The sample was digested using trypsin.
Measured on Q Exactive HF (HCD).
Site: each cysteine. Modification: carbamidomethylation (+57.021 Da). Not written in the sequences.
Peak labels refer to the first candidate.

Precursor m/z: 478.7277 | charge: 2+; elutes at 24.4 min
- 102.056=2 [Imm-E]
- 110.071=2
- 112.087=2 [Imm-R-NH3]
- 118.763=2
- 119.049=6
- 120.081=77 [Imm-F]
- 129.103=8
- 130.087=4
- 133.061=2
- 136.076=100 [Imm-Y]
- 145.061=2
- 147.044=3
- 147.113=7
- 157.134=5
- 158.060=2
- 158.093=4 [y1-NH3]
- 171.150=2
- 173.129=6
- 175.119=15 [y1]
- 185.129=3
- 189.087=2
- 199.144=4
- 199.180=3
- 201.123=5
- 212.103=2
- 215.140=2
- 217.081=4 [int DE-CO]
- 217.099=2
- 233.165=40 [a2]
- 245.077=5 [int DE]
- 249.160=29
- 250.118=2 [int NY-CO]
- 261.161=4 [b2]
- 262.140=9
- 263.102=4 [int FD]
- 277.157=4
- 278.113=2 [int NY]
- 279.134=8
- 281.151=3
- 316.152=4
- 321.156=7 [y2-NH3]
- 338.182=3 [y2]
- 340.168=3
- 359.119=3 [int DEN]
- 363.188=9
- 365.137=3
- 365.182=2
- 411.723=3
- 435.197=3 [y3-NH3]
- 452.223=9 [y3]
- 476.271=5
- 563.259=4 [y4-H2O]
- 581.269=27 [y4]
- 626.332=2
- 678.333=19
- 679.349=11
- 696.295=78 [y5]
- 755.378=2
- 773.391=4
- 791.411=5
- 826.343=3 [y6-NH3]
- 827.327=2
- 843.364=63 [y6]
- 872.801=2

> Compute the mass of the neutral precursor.
955.441 Da, calculated as (m/z − 1.00728) × 2.

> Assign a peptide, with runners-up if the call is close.
1. IFDENYR (confidence 99%)

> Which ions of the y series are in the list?
y1, y2, y3, y4, y5 and y6.

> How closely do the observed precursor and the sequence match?
Expected m/z 478.7272; deviation +0.9 ppm.